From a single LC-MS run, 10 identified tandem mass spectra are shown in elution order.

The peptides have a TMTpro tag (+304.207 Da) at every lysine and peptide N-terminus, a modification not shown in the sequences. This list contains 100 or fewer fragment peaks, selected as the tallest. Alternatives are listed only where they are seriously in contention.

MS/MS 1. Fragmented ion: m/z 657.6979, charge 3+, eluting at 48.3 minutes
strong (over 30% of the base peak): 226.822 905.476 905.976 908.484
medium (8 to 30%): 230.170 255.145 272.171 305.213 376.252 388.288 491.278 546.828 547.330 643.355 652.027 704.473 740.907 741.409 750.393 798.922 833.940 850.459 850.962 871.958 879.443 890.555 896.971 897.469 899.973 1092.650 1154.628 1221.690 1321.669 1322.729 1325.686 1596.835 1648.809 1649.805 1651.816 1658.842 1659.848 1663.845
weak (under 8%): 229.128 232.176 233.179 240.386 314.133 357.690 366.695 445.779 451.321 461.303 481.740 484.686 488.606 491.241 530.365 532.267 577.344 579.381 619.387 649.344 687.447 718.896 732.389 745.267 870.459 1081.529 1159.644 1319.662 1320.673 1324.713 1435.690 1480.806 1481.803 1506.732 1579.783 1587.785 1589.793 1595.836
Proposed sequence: ADGTTETTWKPR (confidence 99%)
Molecular formula: C74[13C]14H141N19[15N]4O27 | Calculated mass: 1970.0718 Da | Protein match: Flagellar M-ring protein (fliF, Q6MHY0) | Protein's organism: Bdellovibrio bacteriovorus | Observed mass: 1970.072 Da
Assignments:
y2-NH3: 255.15
y2: 272.17
intact tag: 305.21
b1: 376.25
y4^2+: 445.78
b2: 491.28
y6^2+: 546.83
y6^2+ 13C: 547.33
b4: 649.34
prec-NH3^3+: 652.03
y3-NH3: 687.45
y3: 704.47
b5-H2O: 732.39
y10^2+: 740.91
y10^2+ 13C: 741.41
b5: 750.39
b10^2+: 850.46
b10^2+ 13C: 850.96
b6: 879.44
y4: 890.56
b8: 1081.53
y6: 1092.65
y7: 1221.69
y8: 1322.73
y10: 1480.81
y10 13C: 1481.80
y11: 1595.84
y11 13C: 1596.84

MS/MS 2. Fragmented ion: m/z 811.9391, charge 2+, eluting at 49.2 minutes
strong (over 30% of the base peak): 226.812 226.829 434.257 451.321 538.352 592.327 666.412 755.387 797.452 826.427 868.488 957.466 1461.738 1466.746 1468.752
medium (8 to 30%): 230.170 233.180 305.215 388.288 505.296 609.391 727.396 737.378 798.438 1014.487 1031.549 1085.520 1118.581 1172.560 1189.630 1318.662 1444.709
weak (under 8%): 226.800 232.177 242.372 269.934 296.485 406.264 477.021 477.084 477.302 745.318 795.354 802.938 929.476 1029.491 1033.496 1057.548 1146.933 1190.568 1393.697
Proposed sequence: EASYAMGASK (confidence 99%)
Molecular formula: C58[13C]14H117N13[15N]4O22S | Calculated mass: 1621.8631 Da | Protein match: Phosphate transport system permease protein PstA (pstA, Q6MMH1) | Protein's organism: Bdellovibrio bacteriovorus | Observed mass: 1621.864 Da
Assignments:
intact tag: 305.22
a1: 406.26
b1: 434.26
y1: 451.32
a2: 477.30
b2: 505.30
y2: 538.35
b3: 592.33
y3: 609.39
y4: 666.41
a4: 727.40
b4-H2O: 737.38
b4: 755.39
y5: 797.45
prec-H2O^2+: 802.94
b5: 826.43
y6: 868.49
a6: 929.48
b6: 957.47
b7: 1014.49
y7: 1031.55
b8: 1085.52
y8: 1118.58
b9: 1172.56
y9: 1189.63

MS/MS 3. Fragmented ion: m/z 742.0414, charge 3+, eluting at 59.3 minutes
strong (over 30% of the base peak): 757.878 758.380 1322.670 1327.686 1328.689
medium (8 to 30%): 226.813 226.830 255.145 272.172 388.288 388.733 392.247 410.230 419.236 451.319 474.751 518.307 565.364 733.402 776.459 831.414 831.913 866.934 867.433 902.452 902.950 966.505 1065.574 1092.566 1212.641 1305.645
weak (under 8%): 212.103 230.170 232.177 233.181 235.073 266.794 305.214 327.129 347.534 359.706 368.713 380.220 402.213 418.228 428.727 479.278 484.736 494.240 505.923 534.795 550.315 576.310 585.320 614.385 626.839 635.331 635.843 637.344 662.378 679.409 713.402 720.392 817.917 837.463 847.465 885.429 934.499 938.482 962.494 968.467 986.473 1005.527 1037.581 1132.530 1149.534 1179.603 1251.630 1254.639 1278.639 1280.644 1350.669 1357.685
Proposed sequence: SQDSYTYISM(+15.99)NYK (confidence 99%)
Molecular formula: C86[13C]14H152N18[15N]4O32S | Calculated mass: 2223.1015 Da | Protein match: Uncharacterized protein (Bd2359, Q6MKM9) | Protein's organism: Bdellovibrio bacteriovorus | Observed mass: 2223.102 Da
Assignments:
intact tag: 305.21
b1: 392.25
y1: 451.32
y2: 614.39
b3: 635.33
b5: 885.43
y5: 962.49
b6-H2O: 968.47
b6: 986.47
b7: 1149.53
y8-NH3: 1322.67
Likely also present: SSASVTEVFPR [z=2] - y2 272.17, b2 479.28, y4 518.31, b3 550.32, b4 637.34, b6 837.46, y7 847.47, y8 934.50, b7 966.51, b8 1065.57, y10 1092.57, b9 1212.64

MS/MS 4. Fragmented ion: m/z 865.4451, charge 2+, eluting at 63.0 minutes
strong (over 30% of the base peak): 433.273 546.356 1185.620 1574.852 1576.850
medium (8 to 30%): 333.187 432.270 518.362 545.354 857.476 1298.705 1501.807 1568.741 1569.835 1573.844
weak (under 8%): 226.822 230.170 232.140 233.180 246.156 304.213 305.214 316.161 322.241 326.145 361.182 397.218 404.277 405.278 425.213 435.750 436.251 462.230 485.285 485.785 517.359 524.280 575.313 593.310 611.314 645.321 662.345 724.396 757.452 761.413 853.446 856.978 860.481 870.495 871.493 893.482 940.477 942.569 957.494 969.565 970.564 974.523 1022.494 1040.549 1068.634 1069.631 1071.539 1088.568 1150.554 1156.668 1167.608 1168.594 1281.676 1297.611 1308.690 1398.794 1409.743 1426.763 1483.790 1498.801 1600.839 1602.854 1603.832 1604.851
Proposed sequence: QFQNAFISEEGR (confidence 90%)
Molecular formula: C70[13C]7H117N19[15N]2O24 | Calculated mass: 1728.8756 Da | Protein match: Putative N-acetylneuraminic acid synthetase (neuB, Q6MMF1) | Protein's organism: Bdellovibrio bacteriovorus | Observed mass: 1728.876 Da
Assignments:
y2: 232.14
intact tag: 305.21
y3: 361.18
a1: 405.28
b1: 433.27
b5: 893.48
y9: 1022.49
b6: 1040.55
y10: 1150.55
y11: 1297.61
Likely also present: QIPNNVVSLESAR [z=2] - y2 246.16, y3 333.19, y4 462.23, b2 546.36, y5 575.31, y6 662.35, b4 757.45, y7 761.41, y8 860.48, b5 871.49, b6 970.56, y9 974.52, b7 1069.63, y10 1088.57, b8 1156.67, y11 1185.62, y12 1298.71, b10 1398.79

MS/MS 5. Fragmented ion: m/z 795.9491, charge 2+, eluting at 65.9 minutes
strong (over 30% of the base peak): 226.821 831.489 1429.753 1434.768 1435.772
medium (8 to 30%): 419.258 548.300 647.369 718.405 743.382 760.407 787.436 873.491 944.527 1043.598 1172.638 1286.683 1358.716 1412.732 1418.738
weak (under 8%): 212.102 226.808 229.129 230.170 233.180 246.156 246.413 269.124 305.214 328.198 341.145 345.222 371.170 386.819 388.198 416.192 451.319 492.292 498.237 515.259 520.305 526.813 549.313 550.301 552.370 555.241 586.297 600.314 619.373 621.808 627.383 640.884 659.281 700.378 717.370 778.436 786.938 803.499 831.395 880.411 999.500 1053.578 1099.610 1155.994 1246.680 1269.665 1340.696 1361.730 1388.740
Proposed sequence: NEVALPNGFVAR (confidence 99%)
Molecular formula: C65[13C]7H116N18[15N]2O20 | Calculated mass: 1589.8850 Da | Protein match: Uncharacterized protein (Bd1448, Q6MN17) | Protein's organism: Bdellovibrio bacteriovorus | Observed mass: 1589.884 Da
Assignments:
int. PN: 212.10
y2-NH3: 229.13
y2: 246.16
int. PNG: 269.12
intact tag: 305.21
y3-NH3: 328.20
y3: 345.22
int. PNGF: 416.19
b1: 419.26
y4: 492.29
int. PNGFV: 515.26
a2: 520.31
b2: 548.30
y5: 549.31
int. PNGFVA: 586.30
a3: 619.37
b3: 647.37
b4: 718.41
y7-NH3: 743.38
y7: 760.41
prec-H2O^2+: 786.94
prec-NH3^2+: 787.44
a5: 803.50
b5: 831.49
y8: 873.49
y9: 944.53
y10: 1043.60
b8: 1099.61
y11: 1172.64
b9: 1246.68

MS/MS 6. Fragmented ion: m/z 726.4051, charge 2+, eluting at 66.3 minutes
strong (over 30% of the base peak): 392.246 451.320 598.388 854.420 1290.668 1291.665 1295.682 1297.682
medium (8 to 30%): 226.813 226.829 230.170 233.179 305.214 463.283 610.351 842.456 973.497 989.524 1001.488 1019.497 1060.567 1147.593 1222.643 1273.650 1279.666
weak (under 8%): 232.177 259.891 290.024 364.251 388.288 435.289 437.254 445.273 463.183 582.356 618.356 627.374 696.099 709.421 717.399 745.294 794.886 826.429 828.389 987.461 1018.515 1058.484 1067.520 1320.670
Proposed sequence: SAFDEFK (confidence 98%)
Molecular formula: C55[13C]14H104N10[15N]4O19 | Calculated mass: 1450.7953 Da | Protein match: Putative methyl accepting chemotaxis protein (Bd1873, Q6MLY0) | Protein's organism: Bdellovibrio bacteriovorus | Observed mass: 1450.796 Da
Assignments:
intact tag: 305.21
a1: 364.25
b1: 392.25
a2: 435.29
b2-H2O: 445.27
y1: 451.32
int. AFDE: 463.18
b2: 463.28
a3: 582.36
y2: 598.39
b3: 610.35
y3-H2O: 709.42
prec-H2O^2+: 717.40
a5: 826.43
y4: 842.46
b5: 854.42
a6: 973.50
y5: 989.52
b6: 1001.49
y6: 1060.57

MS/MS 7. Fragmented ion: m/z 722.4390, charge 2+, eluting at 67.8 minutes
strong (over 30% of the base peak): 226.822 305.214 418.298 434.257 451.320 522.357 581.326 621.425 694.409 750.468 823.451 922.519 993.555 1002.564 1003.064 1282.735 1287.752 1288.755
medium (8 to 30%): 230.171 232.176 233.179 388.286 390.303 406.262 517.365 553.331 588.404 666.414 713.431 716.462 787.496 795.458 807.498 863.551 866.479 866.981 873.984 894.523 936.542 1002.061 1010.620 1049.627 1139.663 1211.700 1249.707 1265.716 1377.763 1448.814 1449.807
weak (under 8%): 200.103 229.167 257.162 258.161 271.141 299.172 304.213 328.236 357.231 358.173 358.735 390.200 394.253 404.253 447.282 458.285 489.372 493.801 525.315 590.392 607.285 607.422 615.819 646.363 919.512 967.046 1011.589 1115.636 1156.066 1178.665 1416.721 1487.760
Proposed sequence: EFIEVAK (confidence 99%)
Molecular formula: C55[13C]14H112N10[15N]4O18 | Calculated mass: 1442.8630 Da | Protein match: imidazole glycerol-phosphate synthase (hisF, Q6MME3) | Protein's organism: Bdellovibrio bacteriovorus | Observed mass: 1442.863 Da
Assignments:
intact tag: 305.21
int. FIE: 390.20
a1: 406.26
b1: 434.26
y1: 451.32
y2: 522.36
a2: 553.33
b2: 581.33
y3: 621.43
a3: 666.41
b3: 694.41
prec-H2O^2+: 713.43
y4: 750.47
a4: 795.46
b4: 823.45
y5: 863.55
a5: 894.52
b5: 922.52
b6: 993.56
y6: 1010.62

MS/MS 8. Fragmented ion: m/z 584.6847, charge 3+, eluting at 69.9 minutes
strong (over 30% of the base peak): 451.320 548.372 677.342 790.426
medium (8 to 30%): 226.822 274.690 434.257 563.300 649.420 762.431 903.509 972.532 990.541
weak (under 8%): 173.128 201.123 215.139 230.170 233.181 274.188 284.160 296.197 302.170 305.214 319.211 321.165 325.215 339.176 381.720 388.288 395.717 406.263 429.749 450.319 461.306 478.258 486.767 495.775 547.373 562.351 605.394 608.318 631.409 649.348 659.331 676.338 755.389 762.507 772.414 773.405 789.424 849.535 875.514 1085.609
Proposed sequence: EENLISITPK (confidence 99%)
Molecular formula: C66[13C]14H136N14[15N]4O24 | Calculated mass: 1751.0326 Da | Protein match: ABC-type transport system involved in gliding motility (gldG, Q6MP41) | Protein's organism: Bdellovibrio bacteriovorus | Observed mass: 1751.032 Da
Assignments:
int. IS-CO: 173.13
int. IS: 201.12
int. IT: 215.14
y2^2+: 274.69
int. SIT-H2O: 284.16
int. SIT: 302.17
intact tag: 305.21
y3^2+: 325.22
a1: 406.26
b1: 434.26
y1: 451.32
y2: 548.37
b2: 563.30
y3-H2O: 631.41
a3: 649.35
y3: 649.42
b3-H2O: 659.33
b3: 677.34
a4: 762.43
y4: 762.51
b4-H2O: 772.41
b4-NH3: 773.41
b4: 790.43
y5: 849.54
a5: 875.51
b5: 903.51
b6-H2O: 972.53
b6: 990.54
b7-H2O: 1085.61

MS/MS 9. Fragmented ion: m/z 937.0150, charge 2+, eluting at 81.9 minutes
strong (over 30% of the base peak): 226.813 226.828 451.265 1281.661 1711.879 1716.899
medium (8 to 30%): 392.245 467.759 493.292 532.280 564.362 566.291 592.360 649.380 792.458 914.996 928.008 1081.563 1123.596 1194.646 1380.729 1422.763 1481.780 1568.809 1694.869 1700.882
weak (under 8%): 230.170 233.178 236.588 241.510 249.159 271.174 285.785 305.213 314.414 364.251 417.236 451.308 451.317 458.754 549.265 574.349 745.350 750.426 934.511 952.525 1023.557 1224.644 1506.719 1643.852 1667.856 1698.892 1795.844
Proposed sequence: STVGTTTEIIDYLR (confidence 99%)
Molecular formula: C76[13C]7H138N18[15N]2O28 | Calculated mass: 1872.0165 Da | Protein match: UvrABC system protein A (uvrA, Q6MRC9) | Protein's organism: Bdellovibrio bacteriovorus | Observed mass: 1872.015 Da
Assignments:
y2-NH3: 271.17
intact tag: 305.21
a1: 364.25
b1: 392.25
y3: 451.27
b2: 493.29
y4-NH3: 549.27
a3: 564.36
y4: 566.29
b3-H2O: 574.35
b3: 592.36
b4: 649.38
b5: 750.43
y6: 792.46
prec-H2O^2+: 928.01
b7-H2O: 934.51
b7: 952.53
b8: 1081.56
y9: 1123.60
b9: 1194.65
y10: 1224.64
y11: 1281.66
y12: 1380.73
b11: 1422.76
y13: 1481.78
b13: 1698.89

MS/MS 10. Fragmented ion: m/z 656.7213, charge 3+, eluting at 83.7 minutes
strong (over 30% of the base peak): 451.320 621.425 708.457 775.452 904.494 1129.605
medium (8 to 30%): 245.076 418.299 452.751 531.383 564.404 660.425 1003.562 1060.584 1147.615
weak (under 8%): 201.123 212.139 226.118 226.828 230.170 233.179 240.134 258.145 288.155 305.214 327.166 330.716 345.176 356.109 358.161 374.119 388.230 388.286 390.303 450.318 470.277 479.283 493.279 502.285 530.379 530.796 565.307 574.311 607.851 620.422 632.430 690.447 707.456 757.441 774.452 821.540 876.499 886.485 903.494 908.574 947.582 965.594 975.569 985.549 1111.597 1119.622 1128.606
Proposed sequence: LIEDEVGSISGLK (confidence 99%)
Molecular formula: C75[13C]14H152N16[15N]4O28 | Calculated mass: 1967.1436 Da | Observed mass: 1967.142 Da
Assignments:
int. SI: 201.12
int. GSI-H2O: 240.13
int. ED: 245.08
int. GSI: 258.15
int. SIS: 288.16
intact tag: 305.21
int. GSIS: 345.18
int. EDE-H2O: 356.11
int. IED: 358.16
int. EDE: 374.12
a1: 390.30
b1: 418.30
y1: 451.32
b2: 531.38
y2: 564.40
y3: 621.43
a3: 632.43
b3: 660.43
y4-H2O: 690.45
y4: 708.46
b4-H2O: 757.44
b4: 775.45
y5: 821.54
a5: 876.50
b5-H2O: 886.49
b5: 904.49
y6: 908.57
y7-H2O: 947.58
y7: 965.59
a6: 975.57
b6-H2O: 985.55
b6: 1003.56
b7: 1060.58
a8: 1119.62
b8-H2O: 1129.61
b8: 1147.62

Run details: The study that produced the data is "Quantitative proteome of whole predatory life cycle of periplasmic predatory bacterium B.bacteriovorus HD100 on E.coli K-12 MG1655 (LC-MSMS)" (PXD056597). Species of origin: Bdellovibrio bacteriovorus HD100. The sample: strain: HD100 and K-12 MG1655; material: cell pellet; genotype: wild type; medium: Ca/HEPES buffer. Digestion enzyme: trypsin. Tandem mass spectra were obtained on Orbitrap Fusion Lumos.